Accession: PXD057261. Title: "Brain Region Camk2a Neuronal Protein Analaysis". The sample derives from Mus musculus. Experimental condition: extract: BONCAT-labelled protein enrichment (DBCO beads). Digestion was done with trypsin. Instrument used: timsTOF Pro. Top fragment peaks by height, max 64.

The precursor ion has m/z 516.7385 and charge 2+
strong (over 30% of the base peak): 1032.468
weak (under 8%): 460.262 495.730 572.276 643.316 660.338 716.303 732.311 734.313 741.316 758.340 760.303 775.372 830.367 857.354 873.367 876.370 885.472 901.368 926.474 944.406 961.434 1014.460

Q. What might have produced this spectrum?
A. AADDAERER
P(correct): 0.99

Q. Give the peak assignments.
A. 1032.47 -> precursor, 775.37 -> y6, 660.34 -> y5, 873.37 -> y7-NH3, 758.34 -> y6-NH3, 944.41 -> y8-NH3, 572.28 -> y4-NH3, 643.32 -> y5-NH3, 961.43 -> y8, 460.26 -> y3